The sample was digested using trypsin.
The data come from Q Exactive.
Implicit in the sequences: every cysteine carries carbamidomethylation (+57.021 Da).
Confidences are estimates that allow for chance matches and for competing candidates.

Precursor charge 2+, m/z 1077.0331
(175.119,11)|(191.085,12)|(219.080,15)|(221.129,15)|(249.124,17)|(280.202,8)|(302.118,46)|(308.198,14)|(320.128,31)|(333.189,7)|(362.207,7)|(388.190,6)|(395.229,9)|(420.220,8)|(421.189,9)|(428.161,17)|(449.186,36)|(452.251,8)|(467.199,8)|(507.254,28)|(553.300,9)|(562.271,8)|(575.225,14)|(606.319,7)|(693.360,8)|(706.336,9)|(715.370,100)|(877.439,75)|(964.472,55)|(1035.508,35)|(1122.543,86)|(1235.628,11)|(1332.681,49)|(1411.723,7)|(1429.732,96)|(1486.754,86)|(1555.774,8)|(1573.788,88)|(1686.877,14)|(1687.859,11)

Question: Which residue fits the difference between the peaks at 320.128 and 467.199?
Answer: The gap equals 147.071 and corresponds to phenylalanine (F), which has a residue mass of 147.068.

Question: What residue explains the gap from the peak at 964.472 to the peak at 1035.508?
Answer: Gap 71.036: alanine (A), residue mass 71.037.

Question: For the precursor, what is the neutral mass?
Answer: Mass (neutral) 2152.052 Da, computed as (m/z − 1.00728) × 2.

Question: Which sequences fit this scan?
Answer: SMTFLSGPPISASPSSVSSSAR (confident, 99%)

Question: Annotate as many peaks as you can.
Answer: 175.12: y1 | 191.09: a2 | 219.08: b2 | 221.13: internal TF-CO | 249.12: internal TF | 302.12: b3-H2O | 308.20: internal PPI | 320.13: b3 | 333.19: y3 | 362.21: internal TFL | 395.23: internal PPIS | 420.22: y4 | 449.19: b4-H2O | 467.20: b4 | 507.25: y5 | 553.30: internal PPISAS | 562.27: b5-H2O | 606.32: y6 | 693.36: y7 | 715.37: y15^2 | 877.44: y9 | 964.47: y10 | 1035.51: y11 | 1122.54: y12 | 1235.63: y13 | 1332.68: y14 | 1411.72: y15-H2O | 1429.73: y15 | 1486.75: y16 | 1555.77: y17-H2O | 1573.79: y17 | 1686.88: y18

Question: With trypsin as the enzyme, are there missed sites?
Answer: Zero missed sites.